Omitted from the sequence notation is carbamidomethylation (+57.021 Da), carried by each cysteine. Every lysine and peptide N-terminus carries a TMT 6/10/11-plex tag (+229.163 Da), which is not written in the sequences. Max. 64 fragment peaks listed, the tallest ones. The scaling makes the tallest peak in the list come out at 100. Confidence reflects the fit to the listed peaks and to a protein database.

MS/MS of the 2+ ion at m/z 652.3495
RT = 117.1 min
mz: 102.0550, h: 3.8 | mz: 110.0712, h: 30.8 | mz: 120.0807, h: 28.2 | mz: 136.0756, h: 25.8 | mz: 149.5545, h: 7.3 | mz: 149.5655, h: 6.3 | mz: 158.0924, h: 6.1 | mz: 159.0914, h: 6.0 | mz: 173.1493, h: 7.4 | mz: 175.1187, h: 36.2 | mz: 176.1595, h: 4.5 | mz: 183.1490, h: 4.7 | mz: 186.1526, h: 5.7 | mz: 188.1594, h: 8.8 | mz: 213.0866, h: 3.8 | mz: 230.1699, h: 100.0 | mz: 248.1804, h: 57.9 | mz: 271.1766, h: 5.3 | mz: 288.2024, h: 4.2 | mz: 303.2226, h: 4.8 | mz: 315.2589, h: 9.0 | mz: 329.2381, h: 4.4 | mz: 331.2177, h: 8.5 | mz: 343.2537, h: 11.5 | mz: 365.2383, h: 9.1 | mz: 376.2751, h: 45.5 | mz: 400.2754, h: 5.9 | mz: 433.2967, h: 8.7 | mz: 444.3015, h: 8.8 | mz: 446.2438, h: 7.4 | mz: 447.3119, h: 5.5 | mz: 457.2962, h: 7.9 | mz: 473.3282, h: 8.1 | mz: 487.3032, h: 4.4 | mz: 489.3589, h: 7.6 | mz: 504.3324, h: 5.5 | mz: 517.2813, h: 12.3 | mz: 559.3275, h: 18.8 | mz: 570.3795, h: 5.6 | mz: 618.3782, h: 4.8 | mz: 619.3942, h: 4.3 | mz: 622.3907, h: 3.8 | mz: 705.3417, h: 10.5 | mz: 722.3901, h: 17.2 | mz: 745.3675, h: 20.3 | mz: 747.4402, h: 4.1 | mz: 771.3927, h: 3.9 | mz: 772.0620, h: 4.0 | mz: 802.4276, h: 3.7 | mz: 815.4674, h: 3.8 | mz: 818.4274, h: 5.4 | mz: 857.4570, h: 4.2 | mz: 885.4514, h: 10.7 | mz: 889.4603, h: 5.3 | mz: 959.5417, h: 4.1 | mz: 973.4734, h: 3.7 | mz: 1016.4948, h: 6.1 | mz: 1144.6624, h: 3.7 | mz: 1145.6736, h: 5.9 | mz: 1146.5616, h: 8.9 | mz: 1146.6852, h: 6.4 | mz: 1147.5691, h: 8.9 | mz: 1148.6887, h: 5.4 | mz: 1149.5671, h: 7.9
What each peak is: y1 +R = 175.1187, y2 +L = 288.2024, y5 +YYM = 745.3675, y7 +LD = 973.4734, b1 +T = 331.2177, b2 +L = 444.3015, b3 +D = 559.3275, b4 +Y = 722.3901, b5 +Y = 885.4514, b6 +M = 1016.4948, y1-NH3 = 158.0924, y2-NH3 = 271.1766, a1 = 303.2226, a5 = 857.4570, immonium Y = 136.0756, cleaved tag = 230.1699
Candidates, best first:
1) TLDYYMLR (very strong)
Chemical formula: C57[13C]4H95N12[15N]O16S
Monoisotopic mass: 1302.6845 Da
Precursor error: -0.0 ppm
Explained intensity: 39%
Backbone bonds with an ion: 7 of 7
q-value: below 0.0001
Neutral mass: 1302.684 Da
Order taken from the database: none

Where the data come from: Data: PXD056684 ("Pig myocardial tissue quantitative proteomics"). The biological material was derived from Sus scrofa domesticus. Conditions of this sample: strain: Large White; material: myocardial tissue. Enzymatic digestion was performed using trypsin. The peptide ions were fragmented by HCD; the mass spectrometer was Orbitrap Fusion.